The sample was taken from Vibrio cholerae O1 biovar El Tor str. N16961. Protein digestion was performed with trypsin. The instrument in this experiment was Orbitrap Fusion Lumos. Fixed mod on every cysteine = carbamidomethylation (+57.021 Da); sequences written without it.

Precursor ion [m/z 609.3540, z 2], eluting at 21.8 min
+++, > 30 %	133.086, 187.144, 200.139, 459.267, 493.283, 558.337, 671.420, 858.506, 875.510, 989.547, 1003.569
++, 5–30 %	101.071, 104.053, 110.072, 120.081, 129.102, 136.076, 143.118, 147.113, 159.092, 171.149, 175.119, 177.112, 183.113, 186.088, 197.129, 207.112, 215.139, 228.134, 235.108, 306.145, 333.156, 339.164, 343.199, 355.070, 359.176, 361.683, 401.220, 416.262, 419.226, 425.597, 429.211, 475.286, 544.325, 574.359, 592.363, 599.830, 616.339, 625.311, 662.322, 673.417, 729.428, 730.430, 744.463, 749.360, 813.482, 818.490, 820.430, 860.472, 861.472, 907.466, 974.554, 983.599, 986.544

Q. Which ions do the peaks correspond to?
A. [(101.071, "immonium Q"), (120.081, "immonium F"), (175.119, "y1"), (186.088, "QG internal"), (187.144, "a2"), (197.129, "b2-H2O"), (200.139, "QV-CO internal"), (215.139, "b2"), (228.134, "QV internal"), (333.156, "QGF internal"), (343.199, "b3"), (459.267, "y4"), (558.337, "y5"), (671.420, "y6"), (818.490, "y7"), (875.510, "y8"), (986.544, "y9-NH3"), (1003.569, "y9")]

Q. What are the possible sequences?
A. TIQGFLVGQVR
How sure: 0.99

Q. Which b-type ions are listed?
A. b2 and b3.

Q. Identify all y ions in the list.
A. y1, y4, y5, y6, y7, y8 and y9.

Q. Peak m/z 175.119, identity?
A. Ion y1 is the peak at m/z 175.119: the last residue (R), charge 1+.